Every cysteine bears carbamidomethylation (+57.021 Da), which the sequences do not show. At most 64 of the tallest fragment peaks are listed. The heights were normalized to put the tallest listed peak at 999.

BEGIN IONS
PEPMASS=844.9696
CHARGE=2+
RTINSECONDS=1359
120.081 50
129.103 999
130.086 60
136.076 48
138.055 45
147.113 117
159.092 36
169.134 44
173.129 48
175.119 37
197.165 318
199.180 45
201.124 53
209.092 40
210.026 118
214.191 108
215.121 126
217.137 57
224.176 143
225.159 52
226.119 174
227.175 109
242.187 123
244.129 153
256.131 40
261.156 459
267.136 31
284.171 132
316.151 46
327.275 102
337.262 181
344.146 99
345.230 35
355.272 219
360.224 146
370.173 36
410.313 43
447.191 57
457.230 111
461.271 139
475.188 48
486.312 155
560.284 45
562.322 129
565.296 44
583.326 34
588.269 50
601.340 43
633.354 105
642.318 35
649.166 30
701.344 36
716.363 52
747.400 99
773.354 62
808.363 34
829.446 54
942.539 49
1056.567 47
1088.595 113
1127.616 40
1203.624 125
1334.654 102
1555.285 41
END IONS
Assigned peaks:
147.11: y1 +K
261.16: y2 +N
360.22: y3 +V
461.27: y4 +T
562.32: y5 +T
633.35: y6 +A
747.40: y7 +N
1088.60: y10 +DLL
1203.62: y11 +N[Deamidated]
1334.65: y12 +M
242.19: b2 +KL
355.27: b3 +I
486.31: b4 +M
601.34: b5 +N[Deamidated]
716.36: b6 +D
829.45: b7 +L
942.54: b8 +L
1056.57: b9 +N
1127.62: b10 +A
129.10: y1-18
130.09: y1-17
244.13: y2-17
224.18: b2-18
225.16: b2-17
337.26: b3-18
583.33: b5-18
214.19: a2
327.28: a3
173.13: int(TV-28)
199.18: int(LI-28)
201.12: int(TV)
227.18: int(LI)
344.15: int(N[Deamidated]DL)
457.23: int(N[Deamidated]DLL)
475.19: int(IMN[Deamidated]D)
Candidates, best first:
* KLIMN[Deamidated]DLLNATTVNK (very high)
Mass error: +4.0 ppm | Explained intensity: 71% | Neutral mass: 1687.925 Da

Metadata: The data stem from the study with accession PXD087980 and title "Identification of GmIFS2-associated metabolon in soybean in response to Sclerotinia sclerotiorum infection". The sample is from Glycine max. Digestion enzyme: trypsin. Recorded on Q Exactive.